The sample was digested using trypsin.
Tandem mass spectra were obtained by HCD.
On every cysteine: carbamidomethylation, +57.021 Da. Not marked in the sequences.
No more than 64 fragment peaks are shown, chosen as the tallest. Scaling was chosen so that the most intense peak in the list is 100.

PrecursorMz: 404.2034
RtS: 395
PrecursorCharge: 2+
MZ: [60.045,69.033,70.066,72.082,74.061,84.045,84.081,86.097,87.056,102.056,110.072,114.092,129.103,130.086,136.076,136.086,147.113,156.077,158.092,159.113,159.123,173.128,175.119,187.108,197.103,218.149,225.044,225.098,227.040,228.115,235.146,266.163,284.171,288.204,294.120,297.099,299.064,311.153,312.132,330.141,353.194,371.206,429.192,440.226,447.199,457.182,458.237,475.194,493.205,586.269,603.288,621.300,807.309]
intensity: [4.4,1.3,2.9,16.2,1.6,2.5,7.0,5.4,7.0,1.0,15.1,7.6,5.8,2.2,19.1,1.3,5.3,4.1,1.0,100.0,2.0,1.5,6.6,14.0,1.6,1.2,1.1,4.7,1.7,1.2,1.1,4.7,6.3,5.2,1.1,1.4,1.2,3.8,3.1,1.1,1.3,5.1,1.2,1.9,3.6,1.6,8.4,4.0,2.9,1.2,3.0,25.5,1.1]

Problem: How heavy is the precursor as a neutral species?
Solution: Taking the proton mass 1.00728 off the m/z and then multiplying by 2 gives 806.392 Da.

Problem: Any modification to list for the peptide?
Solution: No reportable modification.

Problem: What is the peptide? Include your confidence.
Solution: SVYSSHK - secure, 99%

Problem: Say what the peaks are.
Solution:
60.045 a1+
72.082 imm(V)
84.081 imm(K-NH3)
110.072 imm(H)
129.103 y1-H2O+
130.086 y1-NH3+
136.076 imm(Y)
147.113 y1+
159.113 a2+
187.108 b2+
197.103 SH-CO internal
225.098 SH internal
266.163 y2-H2O+
284.171 y2+
294.120 SSH-H2O internal
311.153 y5++
312.132 SSH internal
353.194 y3-H2O+
371.206 y3+
440.226 y4-H2O+
458.237 y4+
475.194 YSSH internal
603.288 y5-H2O+
621.300 y5+

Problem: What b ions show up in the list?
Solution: b2.

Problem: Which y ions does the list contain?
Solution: y1, y2, y3, y4 and y5.

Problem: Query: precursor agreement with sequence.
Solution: We calculate m/z 404.2034, so the error is 0.0 ppm.